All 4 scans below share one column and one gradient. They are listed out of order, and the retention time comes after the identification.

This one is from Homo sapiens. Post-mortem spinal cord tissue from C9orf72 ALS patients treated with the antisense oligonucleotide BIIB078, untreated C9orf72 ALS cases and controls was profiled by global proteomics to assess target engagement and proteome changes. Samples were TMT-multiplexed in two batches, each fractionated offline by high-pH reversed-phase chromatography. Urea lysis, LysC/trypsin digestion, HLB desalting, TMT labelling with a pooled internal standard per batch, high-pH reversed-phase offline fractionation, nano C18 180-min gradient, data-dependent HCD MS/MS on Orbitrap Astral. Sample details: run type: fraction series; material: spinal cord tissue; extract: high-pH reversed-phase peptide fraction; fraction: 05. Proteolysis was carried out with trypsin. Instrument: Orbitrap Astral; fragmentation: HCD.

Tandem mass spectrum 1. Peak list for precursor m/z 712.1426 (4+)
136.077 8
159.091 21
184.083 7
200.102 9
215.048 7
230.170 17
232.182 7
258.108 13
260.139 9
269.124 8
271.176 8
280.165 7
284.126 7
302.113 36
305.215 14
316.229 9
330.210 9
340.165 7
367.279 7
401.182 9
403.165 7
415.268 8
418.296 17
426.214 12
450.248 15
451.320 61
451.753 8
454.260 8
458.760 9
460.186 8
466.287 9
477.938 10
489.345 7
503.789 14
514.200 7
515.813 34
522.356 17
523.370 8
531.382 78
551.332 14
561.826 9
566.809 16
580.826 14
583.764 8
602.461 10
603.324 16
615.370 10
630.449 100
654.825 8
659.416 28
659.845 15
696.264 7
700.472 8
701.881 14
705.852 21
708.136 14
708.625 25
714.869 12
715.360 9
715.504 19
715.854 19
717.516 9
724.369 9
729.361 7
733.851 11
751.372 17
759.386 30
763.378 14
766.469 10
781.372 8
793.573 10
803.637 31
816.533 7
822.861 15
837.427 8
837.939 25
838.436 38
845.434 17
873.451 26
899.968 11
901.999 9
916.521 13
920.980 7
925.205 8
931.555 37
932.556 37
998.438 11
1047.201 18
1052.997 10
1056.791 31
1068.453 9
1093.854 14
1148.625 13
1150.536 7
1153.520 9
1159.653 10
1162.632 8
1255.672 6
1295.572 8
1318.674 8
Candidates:
* [TMTpro]-IIVWDVAAGVAQC[Carbamidomethyl]EIQEHAK[TMTpro] | 0.99
Fragment assignments:
m/z 451.320: y1
m/z 522.356: y2
m/z 659.416: y3
m/z 330.210: y3^2
m/z 916.521: y5
m/z 458.760: y5^2
m/z 1318.674: y8
m/z 659.845: y8^2
m/z 759.386: y10^2
m/z 837.427: y12^2
m/z 418.296: b1
m/z 531.382: b2
m/z 630.449: b3
m/z 816.533: b4
m/z 931.555: b5
m/z 450.248: y5-NH3^2
m/z 714.869: y9-H2O^2
m/z 715.360: y9-NH3^2
m/z 899.968: y14-NH3^2
m/z 602.461: a3
m/z 200.102: int. AAG
m/z 401.182: int. VWD
m/z 403.165: int. C[Carbamidomethyl]EI
m/z 159.091: imm(W)
m/z 305.215: tag ion
m/z 932.556: b5 13C
Elution time: 13.7 minutes

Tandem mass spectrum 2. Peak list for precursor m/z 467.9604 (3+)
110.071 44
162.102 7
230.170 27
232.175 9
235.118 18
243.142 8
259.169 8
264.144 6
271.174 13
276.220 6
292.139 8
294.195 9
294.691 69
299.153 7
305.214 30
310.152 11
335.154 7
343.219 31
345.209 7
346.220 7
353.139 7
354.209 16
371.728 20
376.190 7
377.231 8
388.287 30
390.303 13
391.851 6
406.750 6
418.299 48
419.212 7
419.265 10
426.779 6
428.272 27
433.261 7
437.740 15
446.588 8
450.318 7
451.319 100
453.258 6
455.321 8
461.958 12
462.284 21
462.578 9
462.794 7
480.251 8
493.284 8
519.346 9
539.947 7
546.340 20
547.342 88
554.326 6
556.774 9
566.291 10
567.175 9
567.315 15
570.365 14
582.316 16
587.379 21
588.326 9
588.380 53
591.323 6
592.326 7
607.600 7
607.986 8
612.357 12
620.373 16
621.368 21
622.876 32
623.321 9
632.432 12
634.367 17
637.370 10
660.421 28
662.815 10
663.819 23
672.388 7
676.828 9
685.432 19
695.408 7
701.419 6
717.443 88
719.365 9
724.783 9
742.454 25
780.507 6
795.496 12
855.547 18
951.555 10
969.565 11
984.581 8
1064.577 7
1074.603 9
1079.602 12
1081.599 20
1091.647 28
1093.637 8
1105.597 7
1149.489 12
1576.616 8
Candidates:
* [TMTpro]-LELGPHK[TMTpro] | 0.99
Fragment assignments:
m/z 451.319: y1
m/z 588.380: y2
m/z 294.691: y2^2
m/z 685.432: y3
m/z 343.219: y3^2
m/z 742.454: y4
m/z 371.728: y4^2
m/z 855.547: y5
m/z 428.272: y5^2
m/z 984.581: y6
m/z 418.299: b1
m/z 547.342: b2
m/z 660.421: b3
m/z 717.443: b4
m/z 951.555: b6
m/z 570.365: y2-H2O
m/z 390.303: a1
m/z 519.346: a2
m/z 632.432: a3
m/z 461.958: precursor-H2O^3
m/z 462.284: precursor-NH3^3
m/z 235.118: int. PH
m/z 292.139: int. GPH
m/z 110.071: imm(H)
m/z 305.214: tag ion
Elution time: 4.0 minutes

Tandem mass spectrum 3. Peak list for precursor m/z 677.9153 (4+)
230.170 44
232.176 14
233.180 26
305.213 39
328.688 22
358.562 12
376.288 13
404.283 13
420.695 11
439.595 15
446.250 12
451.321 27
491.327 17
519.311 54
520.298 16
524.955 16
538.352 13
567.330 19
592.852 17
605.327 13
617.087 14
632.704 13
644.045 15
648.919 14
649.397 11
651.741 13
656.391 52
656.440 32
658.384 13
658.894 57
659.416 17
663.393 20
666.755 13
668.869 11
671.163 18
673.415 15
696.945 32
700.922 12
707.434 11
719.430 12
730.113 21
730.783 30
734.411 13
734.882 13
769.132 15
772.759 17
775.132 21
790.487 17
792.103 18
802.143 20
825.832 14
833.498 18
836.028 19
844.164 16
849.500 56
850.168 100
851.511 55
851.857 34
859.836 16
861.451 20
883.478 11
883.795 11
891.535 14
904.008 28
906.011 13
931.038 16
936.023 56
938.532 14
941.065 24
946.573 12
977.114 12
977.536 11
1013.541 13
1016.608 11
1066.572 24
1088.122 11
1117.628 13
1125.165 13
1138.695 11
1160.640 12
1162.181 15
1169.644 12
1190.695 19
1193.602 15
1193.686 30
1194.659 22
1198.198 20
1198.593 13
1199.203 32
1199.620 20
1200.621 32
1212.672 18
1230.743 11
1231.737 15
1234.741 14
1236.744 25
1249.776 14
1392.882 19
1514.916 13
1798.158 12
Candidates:
* [TMTpro]-VN[Deamidated]HVEK[TMTpro]PPK[TMTpro]VESK[TMTpro] | 0.99
Fragment assignments:
m/z 451.321: y1
m/z 538.352: y2
m/z 1392.882: y7
m/z 696.945: y7^2
m/z 730.783: y11^3
m/z 769.132: y12^3
m/z 404.283: b1
m/z 519.311: b2
m/z 328.688: b3^2
m/z 658.894: b6^2
m/z 439.595: b6^3
m/z 707.434: b7^2
m/z 376.288: a1
m/z 673.415: precursor-H2O^4
m/z 305.213: tag ion
Elution time: 3.1 minutes

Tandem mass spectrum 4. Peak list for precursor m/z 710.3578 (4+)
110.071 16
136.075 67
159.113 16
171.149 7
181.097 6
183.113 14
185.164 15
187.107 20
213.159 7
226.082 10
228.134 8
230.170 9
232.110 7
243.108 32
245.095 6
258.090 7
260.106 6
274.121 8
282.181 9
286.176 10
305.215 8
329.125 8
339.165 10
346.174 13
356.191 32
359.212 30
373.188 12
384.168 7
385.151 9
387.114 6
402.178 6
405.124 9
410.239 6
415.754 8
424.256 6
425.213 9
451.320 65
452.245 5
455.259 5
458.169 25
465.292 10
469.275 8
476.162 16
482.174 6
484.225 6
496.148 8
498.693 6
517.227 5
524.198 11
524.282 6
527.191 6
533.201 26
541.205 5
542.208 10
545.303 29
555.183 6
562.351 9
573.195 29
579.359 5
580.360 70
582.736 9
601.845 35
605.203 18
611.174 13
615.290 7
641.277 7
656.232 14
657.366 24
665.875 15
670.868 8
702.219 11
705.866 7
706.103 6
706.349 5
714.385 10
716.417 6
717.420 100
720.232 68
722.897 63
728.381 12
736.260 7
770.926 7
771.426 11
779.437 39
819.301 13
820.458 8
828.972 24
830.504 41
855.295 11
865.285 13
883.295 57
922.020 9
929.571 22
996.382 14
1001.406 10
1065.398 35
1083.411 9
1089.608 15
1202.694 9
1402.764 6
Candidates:
* M[Oxidation]PC[Carbamidomethyl]AEDYLSVVLNQLC[Carbamidomethyl]VLHEK[TMTpro] | 0.95
Fragment assignments:
m/z 451.320: y1
m/z 580.360: y2
m/z 717.420: y3
m/z 359.212: y3^2
m/z 830.504: y4
m/z 415.754: y4^2
m/z 929.571: y5
m/z 465.292: y5^2
m/z 1089.608: y6
m/z 545.303: y6^2
m/z 1202.694: y7
m/z 601.845: y7^2
m/z 665.875: y8^2
m/z 722.897: y9^2
m/z 779.437: y10^2
m/z 828.972: y11^2
m/z 922.020: y13^2
m/z 245.095: b2
m/z 405.124: b3
m/z 476.162: b4
m/z 605.203: b5
m/z 720.232: b6
m/z 883.295: b7
m/z 996.382: b8
m/z 1083.411: b9
m/z 562.351: y2-H2O
m/z 657.366: y8-NH3^2
m/z 714.385: y9-NH3^2
m/z 770.926: y10-NH3^2
m/z 820.458: y11-NH3^2
m/z 181.097: b2-CH4SO
m/z 387.114: b3-H2O
m/z 541.205: b5-CH4SO
m/z 656.232: b6-CH4SO
m/z 702.219: b6-H2O
m/z 819.301: b7-CH4SO
m/z 865.285: b7-H2O
m/z 1065.398: b9-H2O
m/z 855.295: a7
m/z 706.103: precursor-NH3^4
m/z 159.113: int. SV-CO
m/z 185.164: int. VL-CO
m/z 187.107: int. SV
m/z 213.159: int. VL
m/z 228.134: int. LN
m/z 232.110: int. C[Carbamidomethyl]V-CO
m/z 243.108: int. NQ
m/z 258.090: int. PC[Carbamidomethyl]
m/z 260.106: int. C[Carbamidomethyl]V
m/z 274.121: int. LC[Carbamidomethyl]
m/z 286.176: int. SVV
m/z 329.125: int. PC[Carbamidomethyl]A
m/z 356.191: int. LNQ
m/z 373.188: int. LC[Carbamidomethyl]V
m/z 402.178: int. QLC[Carbamidomethyl]
m/z 455.259: int. VLNQ
m/z 458.169: int. PC[Carbamidomethyl]AE
m/z 469.275: int. LNQL
m/z 573.195: int. PC[Carbamidomethyl]AED
m/z 736.260: int. PC[Carbamidomethyl]AEDY
m/z 110.071: imm(H)
m/z 136.075: imm(Y)
m/z 305.215: tag ion
m/z 706.349: precursor-NH3^4 13C
m/z 771.426: y10-NH3^2 13C
Elution time: 15.0 minutes